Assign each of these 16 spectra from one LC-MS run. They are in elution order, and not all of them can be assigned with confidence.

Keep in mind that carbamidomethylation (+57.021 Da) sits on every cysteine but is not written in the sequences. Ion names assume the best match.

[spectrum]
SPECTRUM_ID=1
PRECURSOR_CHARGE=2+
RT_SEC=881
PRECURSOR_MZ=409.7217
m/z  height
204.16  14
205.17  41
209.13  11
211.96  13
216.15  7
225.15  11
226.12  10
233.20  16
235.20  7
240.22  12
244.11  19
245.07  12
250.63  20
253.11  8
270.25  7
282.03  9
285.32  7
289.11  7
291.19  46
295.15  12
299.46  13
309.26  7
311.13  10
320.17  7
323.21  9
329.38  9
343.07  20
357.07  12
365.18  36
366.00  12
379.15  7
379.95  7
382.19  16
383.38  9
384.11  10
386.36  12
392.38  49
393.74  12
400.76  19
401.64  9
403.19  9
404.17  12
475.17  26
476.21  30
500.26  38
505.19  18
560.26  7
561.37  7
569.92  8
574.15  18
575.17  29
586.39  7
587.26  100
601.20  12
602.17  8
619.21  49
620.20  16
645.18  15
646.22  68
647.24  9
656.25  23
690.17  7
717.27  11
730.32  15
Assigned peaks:
204.16	y2
291.19	y3
404.17	y4
505.19	y5
253.11	y5^2
619.21	y6
400.76	parent-H2O^2
620.20	y6 isotope
Peptide: AQNTISGK - fair, 75%

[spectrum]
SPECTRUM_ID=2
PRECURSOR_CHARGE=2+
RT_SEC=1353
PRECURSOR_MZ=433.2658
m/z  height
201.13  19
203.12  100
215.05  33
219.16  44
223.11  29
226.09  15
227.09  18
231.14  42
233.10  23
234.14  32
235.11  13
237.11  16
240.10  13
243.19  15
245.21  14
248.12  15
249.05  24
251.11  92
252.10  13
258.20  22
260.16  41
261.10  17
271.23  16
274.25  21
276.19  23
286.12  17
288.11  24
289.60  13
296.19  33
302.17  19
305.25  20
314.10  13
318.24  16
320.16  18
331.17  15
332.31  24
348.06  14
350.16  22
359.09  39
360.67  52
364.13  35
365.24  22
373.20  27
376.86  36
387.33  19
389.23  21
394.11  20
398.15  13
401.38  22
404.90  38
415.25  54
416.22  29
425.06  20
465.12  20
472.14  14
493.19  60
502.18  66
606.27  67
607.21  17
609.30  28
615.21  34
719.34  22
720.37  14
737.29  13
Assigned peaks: none made
Peptide: unidentified

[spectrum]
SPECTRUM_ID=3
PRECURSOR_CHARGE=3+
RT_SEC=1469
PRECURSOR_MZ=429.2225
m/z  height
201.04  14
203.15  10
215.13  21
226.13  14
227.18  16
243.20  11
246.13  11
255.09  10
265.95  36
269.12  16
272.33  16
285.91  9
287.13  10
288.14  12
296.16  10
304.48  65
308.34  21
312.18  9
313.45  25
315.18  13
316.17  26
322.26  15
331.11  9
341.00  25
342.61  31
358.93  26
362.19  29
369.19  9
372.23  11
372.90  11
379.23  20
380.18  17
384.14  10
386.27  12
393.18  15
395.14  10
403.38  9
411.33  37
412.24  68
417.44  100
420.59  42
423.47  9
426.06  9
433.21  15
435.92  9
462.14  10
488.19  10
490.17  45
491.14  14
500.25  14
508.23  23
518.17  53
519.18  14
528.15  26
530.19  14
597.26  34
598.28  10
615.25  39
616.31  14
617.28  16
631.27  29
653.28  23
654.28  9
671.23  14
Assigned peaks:
417.44	y3
518.17	y4
615.25	y5
308.34	y5^2
243.20	b2
508.23	b4
671.23	b5
215.13	a2
519.18	y4 isotope
616.31	y5 isotope
Peptide: EIHQYPTIER - firm, 98%
Theoretical neutral mass: 1284.6463 Da | Matched intensity: 23% | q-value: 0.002 | Source protein: Polyketide synthase PksJ (pksJ, P40806) | Location: 649-658

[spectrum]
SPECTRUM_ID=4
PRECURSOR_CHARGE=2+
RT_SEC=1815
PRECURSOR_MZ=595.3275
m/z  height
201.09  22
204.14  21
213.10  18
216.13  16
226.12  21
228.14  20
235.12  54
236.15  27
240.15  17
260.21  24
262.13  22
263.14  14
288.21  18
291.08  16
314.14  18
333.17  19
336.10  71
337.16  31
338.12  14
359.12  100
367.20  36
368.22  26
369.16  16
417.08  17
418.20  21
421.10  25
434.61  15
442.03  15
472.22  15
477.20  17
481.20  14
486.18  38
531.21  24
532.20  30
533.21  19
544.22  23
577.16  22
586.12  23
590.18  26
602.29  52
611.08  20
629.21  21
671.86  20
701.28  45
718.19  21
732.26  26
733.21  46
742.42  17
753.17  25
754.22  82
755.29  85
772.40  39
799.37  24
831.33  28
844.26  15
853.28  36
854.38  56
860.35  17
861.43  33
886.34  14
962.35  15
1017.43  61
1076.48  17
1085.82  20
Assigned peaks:
262.13	y2
359.12	y3
472.22	y4
226.12	b2
442.03	b4
718.19	b6
831.33	b7
Peptide: KPTDYLIPDK - tentative, 45%

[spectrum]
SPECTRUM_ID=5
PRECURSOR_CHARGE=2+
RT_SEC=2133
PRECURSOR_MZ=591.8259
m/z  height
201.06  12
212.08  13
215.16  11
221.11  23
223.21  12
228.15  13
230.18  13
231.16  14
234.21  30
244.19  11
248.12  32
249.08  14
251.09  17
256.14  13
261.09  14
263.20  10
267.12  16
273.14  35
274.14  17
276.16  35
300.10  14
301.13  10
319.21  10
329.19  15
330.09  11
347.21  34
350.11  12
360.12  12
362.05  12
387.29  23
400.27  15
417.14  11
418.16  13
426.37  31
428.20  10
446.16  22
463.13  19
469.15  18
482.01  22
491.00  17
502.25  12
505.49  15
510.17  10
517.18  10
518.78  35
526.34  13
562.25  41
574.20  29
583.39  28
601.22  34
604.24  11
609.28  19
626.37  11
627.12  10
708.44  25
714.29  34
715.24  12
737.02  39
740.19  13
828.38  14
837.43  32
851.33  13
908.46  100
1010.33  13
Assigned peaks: none made
Peptide: not identified

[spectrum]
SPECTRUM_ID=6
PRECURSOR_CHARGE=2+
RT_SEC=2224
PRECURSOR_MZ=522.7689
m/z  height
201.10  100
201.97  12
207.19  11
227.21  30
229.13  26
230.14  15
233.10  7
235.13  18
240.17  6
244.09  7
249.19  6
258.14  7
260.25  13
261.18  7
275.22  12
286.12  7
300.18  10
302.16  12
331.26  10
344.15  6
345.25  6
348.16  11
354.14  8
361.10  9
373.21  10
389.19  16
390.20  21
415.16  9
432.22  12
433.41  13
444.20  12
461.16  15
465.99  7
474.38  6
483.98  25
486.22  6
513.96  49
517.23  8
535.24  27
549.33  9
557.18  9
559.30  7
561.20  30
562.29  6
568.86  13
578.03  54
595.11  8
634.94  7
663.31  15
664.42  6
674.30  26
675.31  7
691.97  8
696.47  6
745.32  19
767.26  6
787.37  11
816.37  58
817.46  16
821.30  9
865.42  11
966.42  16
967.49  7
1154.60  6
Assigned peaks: none made
Peptide: none found

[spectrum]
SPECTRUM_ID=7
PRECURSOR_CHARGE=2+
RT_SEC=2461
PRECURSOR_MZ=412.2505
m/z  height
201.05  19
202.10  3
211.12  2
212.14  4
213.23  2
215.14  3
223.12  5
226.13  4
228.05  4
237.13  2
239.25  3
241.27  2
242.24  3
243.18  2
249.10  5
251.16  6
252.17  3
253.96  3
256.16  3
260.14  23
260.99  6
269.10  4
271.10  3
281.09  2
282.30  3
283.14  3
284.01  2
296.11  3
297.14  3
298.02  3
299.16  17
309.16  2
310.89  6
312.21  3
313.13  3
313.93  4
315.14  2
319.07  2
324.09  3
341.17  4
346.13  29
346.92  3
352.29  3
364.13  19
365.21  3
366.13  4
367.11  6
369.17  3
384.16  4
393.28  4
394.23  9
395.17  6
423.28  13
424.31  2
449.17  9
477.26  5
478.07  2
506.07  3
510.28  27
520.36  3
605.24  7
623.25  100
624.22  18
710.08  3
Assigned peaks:
260.14	y2
423.28	y3
510.28	y4
623.25	y5
201.05	b2
296.11	b3-H2O
424.31	y3 isotope
624.22	y5 isotope
Peptide: SILSYIK - fair, 80%

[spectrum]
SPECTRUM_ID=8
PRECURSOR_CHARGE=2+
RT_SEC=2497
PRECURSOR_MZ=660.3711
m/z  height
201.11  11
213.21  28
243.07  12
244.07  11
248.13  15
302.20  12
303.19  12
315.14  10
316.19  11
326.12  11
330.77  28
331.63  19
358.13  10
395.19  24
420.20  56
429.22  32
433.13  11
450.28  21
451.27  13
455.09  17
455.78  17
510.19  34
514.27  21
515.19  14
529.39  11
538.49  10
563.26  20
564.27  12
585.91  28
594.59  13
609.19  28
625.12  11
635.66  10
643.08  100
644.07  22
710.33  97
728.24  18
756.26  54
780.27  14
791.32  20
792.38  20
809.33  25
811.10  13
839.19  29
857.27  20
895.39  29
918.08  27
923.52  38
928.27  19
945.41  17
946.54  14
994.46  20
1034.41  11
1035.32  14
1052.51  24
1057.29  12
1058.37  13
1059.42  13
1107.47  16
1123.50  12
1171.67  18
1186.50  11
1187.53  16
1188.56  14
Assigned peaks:
609.19	y5
895.39	y8
994.46	y9
1107.47	y10
213.21	b2
326.12	b3
780.27	y7 or b8-H2O
Peptide: LVLVDGNSLAYR - tentative, 60%

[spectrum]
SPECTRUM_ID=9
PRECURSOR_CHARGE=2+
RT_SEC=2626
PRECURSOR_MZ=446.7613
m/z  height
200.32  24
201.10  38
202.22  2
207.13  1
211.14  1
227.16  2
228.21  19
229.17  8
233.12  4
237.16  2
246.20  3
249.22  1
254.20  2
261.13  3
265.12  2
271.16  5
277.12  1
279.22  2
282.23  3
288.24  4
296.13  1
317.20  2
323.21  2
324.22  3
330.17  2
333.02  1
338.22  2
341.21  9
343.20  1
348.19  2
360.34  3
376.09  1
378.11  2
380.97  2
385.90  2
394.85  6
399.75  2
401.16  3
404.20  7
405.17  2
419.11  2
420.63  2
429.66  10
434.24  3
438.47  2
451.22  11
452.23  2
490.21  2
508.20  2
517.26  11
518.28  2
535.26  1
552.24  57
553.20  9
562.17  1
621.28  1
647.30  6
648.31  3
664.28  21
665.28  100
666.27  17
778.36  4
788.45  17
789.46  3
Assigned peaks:
246.20	y2
317.20	y3
404.20	y4
517.26	y5
664.28	y6
228.21	y2-H2O
201.10	a2
348.19	a3
405.17	y4 isotope
518.28	y5 isotope
Peptide: DLFLSAVK - tentative, 60%

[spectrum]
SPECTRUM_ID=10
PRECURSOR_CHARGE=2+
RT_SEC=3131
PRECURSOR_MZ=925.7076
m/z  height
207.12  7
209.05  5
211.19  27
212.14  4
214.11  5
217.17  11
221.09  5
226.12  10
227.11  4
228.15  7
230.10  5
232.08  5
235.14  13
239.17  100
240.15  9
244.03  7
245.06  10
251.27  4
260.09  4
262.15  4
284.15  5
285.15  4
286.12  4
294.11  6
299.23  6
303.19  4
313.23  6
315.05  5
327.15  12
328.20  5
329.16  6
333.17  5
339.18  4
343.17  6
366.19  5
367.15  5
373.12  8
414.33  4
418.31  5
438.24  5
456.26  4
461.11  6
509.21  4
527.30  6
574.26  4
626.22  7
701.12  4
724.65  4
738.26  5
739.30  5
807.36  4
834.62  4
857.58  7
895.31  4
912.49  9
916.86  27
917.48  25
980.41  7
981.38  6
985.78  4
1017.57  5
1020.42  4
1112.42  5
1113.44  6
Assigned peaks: none made
Peptide: no peptide assigned

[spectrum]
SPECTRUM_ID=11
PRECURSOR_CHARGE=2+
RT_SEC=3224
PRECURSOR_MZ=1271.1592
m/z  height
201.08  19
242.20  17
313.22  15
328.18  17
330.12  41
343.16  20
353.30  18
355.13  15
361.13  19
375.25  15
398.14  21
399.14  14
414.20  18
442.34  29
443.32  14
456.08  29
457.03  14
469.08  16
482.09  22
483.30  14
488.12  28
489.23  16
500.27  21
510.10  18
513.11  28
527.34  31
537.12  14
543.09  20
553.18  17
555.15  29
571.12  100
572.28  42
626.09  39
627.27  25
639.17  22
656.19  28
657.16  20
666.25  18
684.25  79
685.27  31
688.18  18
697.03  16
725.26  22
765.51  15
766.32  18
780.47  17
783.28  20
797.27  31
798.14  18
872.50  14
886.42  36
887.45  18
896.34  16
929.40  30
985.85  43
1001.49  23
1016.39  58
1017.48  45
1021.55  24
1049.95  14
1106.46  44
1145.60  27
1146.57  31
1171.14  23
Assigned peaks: none made
Peptide: no peptide assigned

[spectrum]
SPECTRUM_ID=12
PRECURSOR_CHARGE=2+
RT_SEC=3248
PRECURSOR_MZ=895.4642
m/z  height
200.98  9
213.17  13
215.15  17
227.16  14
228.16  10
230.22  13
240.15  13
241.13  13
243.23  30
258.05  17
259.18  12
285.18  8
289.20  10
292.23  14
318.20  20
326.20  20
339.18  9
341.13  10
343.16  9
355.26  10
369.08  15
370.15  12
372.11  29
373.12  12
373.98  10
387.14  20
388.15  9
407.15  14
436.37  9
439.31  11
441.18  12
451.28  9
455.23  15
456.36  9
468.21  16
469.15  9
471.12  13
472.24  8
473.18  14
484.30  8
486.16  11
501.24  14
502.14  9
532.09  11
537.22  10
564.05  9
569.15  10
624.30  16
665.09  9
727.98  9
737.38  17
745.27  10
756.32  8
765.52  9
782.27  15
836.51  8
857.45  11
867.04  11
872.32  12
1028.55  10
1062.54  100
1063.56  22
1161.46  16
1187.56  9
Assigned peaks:
1028.55	y8
867.04	y14^2
292.23	b3
439.31	b4
243.23	y2-NH3
355.26	y3-H2O
484.30	y4-H2O
Peptide: GYAFHSVSYLYELIK - fair, 80%

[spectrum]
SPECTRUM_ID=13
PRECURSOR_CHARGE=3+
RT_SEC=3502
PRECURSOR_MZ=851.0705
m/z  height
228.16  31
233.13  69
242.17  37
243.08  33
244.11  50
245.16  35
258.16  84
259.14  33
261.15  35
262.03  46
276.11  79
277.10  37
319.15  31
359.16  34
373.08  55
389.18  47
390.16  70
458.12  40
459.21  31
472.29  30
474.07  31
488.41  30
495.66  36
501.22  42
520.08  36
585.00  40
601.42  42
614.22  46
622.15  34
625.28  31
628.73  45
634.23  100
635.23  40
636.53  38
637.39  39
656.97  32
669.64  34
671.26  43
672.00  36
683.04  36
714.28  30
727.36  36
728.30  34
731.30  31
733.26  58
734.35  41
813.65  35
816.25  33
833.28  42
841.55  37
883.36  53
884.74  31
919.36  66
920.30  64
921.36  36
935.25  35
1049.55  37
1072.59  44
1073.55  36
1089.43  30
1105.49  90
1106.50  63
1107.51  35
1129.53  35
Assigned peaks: none made
Peptide: unassigned

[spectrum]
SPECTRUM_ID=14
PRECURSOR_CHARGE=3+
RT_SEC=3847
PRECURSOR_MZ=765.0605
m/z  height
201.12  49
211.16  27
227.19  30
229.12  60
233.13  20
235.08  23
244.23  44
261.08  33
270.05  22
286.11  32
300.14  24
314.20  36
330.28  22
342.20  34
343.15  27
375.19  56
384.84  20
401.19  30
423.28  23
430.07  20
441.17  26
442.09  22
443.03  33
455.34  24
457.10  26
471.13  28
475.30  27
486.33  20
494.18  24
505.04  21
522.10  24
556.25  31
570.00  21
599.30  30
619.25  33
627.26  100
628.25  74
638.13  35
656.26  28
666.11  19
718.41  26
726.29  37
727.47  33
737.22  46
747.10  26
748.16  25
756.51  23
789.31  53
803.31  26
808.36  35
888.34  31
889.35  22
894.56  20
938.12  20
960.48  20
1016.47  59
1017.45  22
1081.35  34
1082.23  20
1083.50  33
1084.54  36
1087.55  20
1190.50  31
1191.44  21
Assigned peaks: none made
Peptide: unassigned

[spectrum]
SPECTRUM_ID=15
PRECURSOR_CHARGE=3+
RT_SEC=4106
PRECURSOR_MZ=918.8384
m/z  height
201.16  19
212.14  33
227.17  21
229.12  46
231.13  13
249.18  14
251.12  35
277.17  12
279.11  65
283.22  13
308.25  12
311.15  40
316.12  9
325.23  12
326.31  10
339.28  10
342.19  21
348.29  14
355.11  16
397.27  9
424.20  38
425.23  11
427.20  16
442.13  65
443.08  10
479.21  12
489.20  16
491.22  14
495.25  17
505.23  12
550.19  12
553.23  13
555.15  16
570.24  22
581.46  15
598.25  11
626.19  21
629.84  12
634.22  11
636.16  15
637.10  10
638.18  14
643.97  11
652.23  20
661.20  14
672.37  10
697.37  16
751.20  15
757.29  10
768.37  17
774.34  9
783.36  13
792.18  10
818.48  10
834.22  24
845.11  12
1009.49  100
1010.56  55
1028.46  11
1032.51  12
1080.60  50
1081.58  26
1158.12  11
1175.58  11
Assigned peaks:
1175.58	y10
325.23	b4
638.18	b7-H2O
697.37	y6-H2O or b15-H2O^2
Peptide: GPAVSDENLVTASGIAPLEFAVEVLKK - tentative, 60%

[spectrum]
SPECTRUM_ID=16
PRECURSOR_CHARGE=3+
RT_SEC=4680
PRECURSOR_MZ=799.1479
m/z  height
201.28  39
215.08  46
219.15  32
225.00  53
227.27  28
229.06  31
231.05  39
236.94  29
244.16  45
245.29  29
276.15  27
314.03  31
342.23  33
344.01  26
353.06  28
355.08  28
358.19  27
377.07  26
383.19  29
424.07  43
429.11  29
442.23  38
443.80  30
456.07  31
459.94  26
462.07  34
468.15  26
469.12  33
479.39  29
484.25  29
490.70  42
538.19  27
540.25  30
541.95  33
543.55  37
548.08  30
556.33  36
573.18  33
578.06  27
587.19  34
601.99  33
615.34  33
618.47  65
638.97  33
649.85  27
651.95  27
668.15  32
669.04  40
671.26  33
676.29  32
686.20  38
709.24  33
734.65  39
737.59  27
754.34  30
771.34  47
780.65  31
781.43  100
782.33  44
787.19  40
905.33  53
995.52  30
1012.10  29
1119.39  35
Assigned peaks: none made
Peptide: unassigned

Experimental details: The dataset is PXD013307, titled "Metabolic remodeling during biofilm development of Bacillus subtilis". Taxon: Bacillus subtilis subsp. subtilis NCIB 3610 = ATCC 6051 = DSM 10. Enzyme used for proteolysis: trypsin. Fragmentation = HCD. MS2 resolution: low (0.5 m/z tolerance).